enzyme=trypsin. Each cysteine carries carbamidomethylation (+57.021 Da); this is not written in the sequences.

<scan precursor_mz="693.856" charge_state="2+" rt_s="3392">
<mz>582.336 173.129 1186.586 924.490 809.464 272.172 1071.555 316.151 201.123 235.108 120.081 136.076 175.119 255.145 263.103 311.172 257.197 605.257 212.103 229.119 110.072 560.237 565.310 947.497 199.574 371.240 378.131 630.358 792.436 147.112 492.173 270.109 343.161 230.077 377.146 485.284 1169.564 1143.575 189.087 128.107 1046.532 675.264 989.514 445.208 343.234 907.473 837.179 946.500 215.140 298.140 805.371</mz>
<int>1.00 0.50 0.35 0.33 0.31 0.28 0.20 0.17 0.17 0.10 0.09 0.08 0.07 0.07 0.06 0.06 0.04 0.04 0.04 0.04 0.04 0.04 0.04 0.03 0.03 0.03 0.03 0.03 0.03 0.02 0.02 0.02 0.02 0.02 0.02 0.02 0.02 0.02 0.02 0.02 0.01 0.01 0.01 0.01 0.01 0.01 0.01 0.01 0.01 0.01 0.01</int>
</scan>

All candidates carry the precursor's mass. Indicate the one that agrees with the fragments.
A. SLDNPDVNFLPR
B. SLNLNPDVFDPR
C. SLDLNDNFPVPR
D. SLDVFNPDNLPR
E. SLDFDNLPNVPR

(E)
How many b and y ions match? 6 for A, 4 for B, 7 for C, 6 for D and 12 for E.

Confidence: confident, 99%
Ions assigned: [(175.12, "y_1"), (272.17, "y_2"), (371.24, "y_3"), (485.28, "y_4"), (582.34, "y_5"), (809.46, "y_7"), (924.49, "y_8"), (1071.56, "y_9"), (1186.59, "y_10"), (201.12, "b_2"), (316.15, "b_3"), (805.37, "b_7"), (255.15, "y_2-NH3"), (565.31, "y_5-NH3"), (792.44, "y_7-NH3"), (1169.56, "y_10-NH3"), (298.14, "b_3-H2O"), (445.21, "b_4-H2O"), (560.24, "b_5-H2O"), (675.26, "b_6-NH3"), (173.13, "a_2"), (212.10, "int(PN)"), (229.12, "int(LD)"), (230.08, "int(DN)"), (235.11, "int(DF-CO)"), (263.10, "int(DF)"), (311.17, "int(PNV)"), (343.16, "int(DNL)"), (377.15, "int(FDN)"), (378.13, "int(DFD)"), (492.17, "int(DFDN)"), (120.08, "F immonium")]